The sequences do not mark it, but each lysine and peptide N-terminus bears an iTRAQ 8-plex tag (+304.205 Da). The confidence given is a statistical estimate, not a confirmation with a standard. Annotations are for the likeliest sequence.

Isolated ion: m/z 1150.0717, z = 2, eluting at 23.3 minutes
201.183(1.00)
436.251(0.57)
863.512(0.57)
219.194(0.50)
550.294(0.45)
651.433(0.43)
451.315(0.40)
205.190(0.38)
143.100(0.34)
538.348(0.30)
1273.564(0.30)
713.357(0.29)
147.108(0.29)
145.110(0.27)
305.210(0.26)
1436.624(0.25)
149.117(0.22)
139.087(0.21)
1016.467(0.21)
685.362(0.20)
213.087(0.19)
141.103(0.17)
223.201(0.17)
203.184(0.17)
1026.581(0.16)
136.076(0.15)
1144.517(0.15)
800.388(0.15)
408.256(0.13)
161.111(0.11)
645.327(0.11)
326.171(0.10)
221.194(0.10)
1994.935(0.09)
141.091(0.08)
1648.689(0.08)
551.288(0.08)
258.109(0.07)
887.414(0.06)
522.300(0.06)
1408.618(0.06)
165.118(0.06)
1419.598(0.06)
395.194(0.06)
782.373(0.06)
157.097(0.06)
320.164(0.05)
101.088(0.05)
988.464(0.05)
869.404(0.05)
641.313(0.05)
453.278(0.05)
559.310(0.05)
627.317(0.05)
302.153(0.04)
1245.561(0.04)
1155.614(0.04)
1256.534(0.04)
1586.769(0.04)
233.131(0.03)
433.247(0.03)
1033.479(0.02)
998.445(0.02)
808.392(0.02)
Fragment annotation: 136.076 (imm. Y); 213.087 (PD internal); 258.109 (EQ internal); 305.210 (tag ion); 326.171 (PDL internal); 408.256 (a1); 436.251 (b1); 451.315 (y1); 522.300 (a2); 538.348 (y2); 550.294 (b2); 651.433 (y3); 685.362 (a3); 713.357 (b3); 782.373 (b4-H2O); 800.388 (b4); 863.512 (y5); 869.404 (b5-H2O); 887.414 (b5); 988.464 (a6); 998.445 (b6-H2O); 1016.467 (b6); 1026.581 (y6); 1144.517 (b7); 1155.614 (y7); 1245.561 (a8); 1256.534 (b8-NH3); 1273.564 (b8); 1419.598 (b9-NH3); 1436.624 (b9); 1586.769 (y11); 1648.689 (b11)
Ranking:
  MNYSSEQEYPDLSK: 99%
PTMs: only the fixed ones
Precursor error: -0.5 ppm
Explained intensity: 54%
Bond coverage: 12 of 13
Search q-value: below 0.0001
Source protein: creatine kinase (CKB, A0A3Q1GAZ8)
Position in protein: 12-25
Protein's organism: Acanthochromis polyacanthus
Observed mass: 2298.129 Da

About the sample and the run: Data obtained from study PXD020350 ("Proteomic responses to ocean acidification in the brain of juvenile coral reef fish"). Derived from Acanthochromis polyacanthus. Sample conditions: material: whole brain; time: juvenile, 5 weeks old; extract: protein, tryptic peptides, SCX fractionated; mixed channels: control and elevated CO2 (short-term, long-term, inter-generational) for sensitive and tolerant parental phenotypes. Proteolysis: trypsin. Note that the instrument was Q Exactive HF.